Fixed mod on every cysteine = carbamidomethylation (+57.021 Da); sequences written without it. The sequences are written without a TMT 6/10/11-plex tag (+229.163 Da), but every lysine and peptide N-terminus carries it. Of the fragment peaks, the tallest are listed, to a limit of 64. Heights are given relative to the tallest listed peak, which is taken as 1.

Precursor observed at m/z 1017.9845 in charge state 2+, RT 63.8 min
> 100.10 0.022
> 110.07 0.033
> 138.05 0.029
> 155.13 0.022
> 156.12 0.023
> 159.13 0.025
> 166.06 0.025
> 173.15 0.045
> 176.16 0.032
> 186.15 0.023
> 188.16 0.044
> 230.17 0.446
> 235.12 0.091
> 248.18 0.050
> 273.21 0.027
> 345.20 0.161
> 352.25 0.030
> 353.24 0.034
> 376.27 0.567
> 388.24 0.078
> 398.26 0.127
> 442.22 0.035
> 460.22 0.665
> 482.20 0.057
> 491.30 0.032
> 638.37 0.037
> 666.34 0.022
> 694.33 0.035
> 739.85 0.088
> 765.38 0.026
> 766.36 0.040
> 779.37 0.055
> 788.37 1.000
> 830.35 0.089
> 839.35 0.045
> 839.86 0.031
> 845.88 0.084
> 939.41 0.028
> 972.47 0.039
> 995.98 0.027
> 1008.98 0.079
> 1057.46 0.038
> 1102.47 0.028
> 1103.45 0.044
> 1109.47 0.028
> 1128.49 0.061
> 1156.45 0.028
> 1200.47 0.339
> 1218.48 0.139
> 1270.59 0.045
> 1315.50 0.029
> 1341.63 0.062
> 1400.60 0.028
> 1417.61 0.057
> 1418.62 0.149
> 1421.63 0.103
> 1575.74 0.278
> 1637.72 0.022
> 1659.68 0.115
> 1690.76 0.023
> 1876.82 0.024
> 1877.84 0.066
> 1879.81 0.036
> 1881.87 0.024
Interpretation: no peptide assigned
Precursor neutral mass: 2033.954 Da

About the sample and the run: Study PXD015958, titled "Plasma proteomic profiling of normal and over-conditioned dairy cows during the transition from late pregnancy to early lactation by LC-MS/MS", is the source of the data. The sample was taken from Bos taurus. The sample: strain: Holstein; material: blood plasma. The proteins underwent trypsin digestion. Spectra were acquired on Q Exactive Plus.